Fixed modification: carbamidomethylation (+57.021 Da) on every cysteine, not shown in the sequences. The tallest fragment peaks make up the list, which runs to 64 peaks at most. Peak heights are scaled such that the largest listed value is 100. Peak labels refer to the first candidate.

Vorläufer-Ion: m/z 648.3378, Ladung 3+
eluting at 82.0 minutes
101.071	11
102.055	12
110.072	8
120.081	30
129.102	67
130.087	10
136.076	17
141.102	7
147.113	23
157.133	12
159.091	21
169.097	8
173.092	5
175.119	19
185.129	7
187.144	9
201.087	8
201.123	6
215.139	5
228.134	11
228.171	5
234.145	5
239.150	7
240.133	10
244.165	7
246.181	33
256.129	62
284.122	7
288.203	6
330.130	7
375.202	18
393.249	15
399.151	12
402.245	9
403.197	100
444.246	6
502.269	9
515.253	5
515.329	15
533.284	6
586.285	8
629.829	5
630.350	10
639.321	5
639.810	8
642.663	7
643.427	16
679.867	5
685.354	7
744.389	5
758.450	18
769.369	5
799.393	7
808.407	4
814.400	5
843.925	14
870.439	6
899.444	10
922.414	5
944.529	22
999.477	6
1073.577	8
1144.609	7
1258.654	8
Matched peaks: y1 +R 175.119, y2 +L 288.203, y3 +N 402.245, y4 +L 515.329, y5 +K 643.427, y6 +D 758.450, y7 +W 944.529, y8 +E 1073.577, y9 +A 1144.609, y10 +N 1258.654, y10++ 629.829, y13++ +EEV 808.407, y14++ +A 843.925, b5 586.285, b6 +V 685.354, b7 +N 799.393, b8 +A 870.439, b9 +E 999.477, y15-NH3++ 899.444, b2-H2O 239.150, b2-NH3 240.133, b2-H2O++ 120.081, precursor-NH3+++ 642.663, AEE internal 330.130, Imm-Q 101.071, Imm-E 102.055, Imm-W 159.091
Top hit: KQAEEVNAEWDKLNLR - firm, 99%
Molecular formula: C84H135N25O28; Error: +0.4 ppm; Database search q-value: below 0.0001; Protein match: Dystrophin (Dmd, P11531); Measured neutral mass: 1941.992 Da

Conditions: The specimen is from Mus musculus. Digested with trypsin.